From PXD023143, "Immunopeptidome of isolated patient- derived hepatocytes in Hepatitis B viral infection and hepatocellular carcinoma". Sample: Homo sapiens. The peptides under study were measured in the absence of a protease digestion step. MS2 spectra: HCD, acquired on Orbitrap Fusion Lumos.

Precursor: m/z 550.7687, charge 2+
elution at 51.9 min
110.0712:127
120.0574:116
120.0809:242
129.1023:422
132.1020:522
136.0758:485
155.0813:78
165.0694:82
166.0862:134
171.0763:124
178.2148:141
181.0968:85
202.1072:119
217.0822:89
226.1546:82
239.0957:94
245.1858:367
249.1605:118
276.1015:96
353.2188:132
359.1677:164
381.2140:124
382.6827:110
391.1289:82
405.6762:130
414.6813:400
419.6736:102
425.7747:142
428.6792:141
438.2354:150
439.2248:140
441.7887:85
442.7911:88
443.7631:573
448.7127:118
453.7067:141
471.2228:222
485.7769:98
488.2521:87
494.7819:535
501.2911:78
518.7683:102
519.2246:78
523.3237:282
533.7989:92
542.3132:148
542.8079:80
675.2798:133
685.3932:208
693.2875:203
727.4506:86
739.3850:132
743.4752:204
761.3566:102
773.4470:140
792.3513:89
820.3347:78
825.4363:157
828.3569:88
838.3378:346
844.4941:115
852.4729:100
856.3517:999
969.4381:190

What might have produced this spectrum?
M(+15.99)QDKSSYLL, 99%

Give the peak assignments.
856.3517 -> b7 | 132.1020 -> y1 | 136.0758 -> Imm-Y | 245.1858 -> y2 | 838.3378 -> b7-H2O | 693.2875 -> b6 | 969.4381 -> b8 | 825.4363 -> y7 | 428.6792 -> b7 2+ | 675.2798 -> b6-H2O | 518.7683 -> p-CH4SO 2+ | 419.6736 -> b7-H2O 2+ | 276.1015 -> b2 | 792.3513 -> b7-CH4SO | 828.3569 -> a7 | 391.1289 -> b3 | 519.2246 -> b4

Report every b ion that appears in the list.
b2, b3, b4, b6, b7 and b8.

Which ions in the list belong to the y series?
y1, y2 and y7.

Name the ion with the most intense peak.
The signal at m/z 856.3517 corresponds to b7, namely the first 7 residues (MQDKSSY), charge 1+.